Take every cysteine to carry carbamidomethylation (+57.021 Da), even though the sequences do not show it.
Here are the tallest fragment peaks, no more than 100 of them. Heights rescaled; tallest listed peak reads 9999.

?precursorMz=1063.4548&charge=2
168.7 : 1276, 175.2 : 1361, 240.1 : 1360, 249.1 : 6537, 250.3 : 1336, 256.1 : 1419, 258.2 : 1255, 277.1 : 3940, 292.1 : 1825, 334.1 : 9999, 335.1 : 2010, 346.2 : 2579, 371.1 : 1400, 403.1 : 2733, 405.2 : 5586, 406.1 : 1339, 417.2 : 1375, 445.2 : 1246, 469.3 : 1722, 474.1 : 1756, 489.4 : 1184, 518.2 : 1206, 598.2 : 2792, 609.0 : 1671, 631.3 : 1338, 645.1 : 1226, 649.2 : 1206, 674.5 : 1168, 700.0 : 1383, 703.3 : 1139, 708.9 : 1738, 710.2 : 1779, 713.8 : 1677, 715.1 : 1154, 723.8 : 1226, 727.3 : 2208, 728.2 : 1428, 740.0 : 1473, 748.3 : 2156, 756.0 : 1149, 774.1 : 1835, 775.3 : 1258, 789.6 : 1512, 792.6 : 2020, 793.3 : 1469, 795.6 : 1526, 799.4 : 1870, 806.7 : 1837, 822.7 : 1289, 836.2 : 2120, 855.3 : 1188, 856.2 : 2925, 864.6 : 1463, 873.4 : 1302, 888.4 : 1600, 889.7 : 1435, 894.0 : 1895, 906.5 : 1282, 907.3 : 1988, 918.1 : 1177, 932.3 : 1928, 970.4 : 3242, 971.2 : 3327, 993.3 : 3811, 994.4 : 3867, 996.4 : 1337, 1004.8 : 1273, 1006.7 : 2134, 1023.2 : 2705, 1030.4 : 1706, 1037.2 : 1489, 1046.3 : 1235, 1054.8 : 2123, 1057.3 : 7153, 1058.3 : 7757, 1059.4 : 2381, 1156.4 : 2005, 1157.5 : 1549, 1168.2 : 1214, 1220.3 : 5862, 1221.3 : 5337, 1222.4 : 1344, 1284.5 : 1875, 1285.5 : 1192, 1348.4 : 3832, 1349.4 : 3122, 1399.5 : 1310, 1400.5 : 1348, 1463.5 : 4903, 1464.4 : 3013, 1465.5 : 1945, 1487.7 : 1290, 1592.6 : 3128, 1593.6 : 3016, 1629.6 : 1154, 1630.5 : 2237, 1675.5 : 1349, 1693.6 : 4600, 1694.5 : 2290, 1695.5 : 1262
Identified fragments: 175.2: y1, 598.2: y4, 727.3: y5, 856.2: y6, 970.4: y7, 1057.3: y8, 1220.3: y9, 1348.4: y10, 1463.5: y11, 1592.6: y12, 1693.6: y13, 277.1: b2, 334.1: b3, 1156.4: b10, 1399.5: b12, 710.2: y5-NH3, 1675.5: y13-H2O, 249.1: a2, 1629.6: a14, 1157.5: b10+i, 1221.3: y9+i, 1349.4: y10+i, 1400.5: b12+i, 1464.4: y11+i, 1593.6: y12+i, 1694.5: y13+i
Match: LYGVTEDQYSNEEEM[+15.9949]FR - 99%
Calculated monoisotopic mass: 2124.8946 Da
Share of listed intensity explained: 40%
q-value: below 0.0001
Source protein: fructose-bisphosphate aldolase (HMPREF0389_00042, D6GR38)
Protein's organism: Filifactor alocis
Measured neutral mass: 2124.895 Da

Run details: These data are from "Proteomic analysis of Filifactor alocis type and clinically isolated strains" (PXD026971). Sample source (organism): Filifactor alocis. The study compares the whole proteomes of a Filifactor alocis reference strain and nine clinical oral isolates by label-free quantification, in triplicate cultures per strain. Strains carrying the RTX toxin gene ftxA are compared with strains lacking it. Experimental condition: material: cells; medium: fastidious anaerobe agar; time: 3 days; extract: tryptic digest (PreOmics iST). Protease: trypsin. Setup: Orbitrap Fusion, HCD. Fragments were measured at unit resolution, so match them within 0.5 m/z.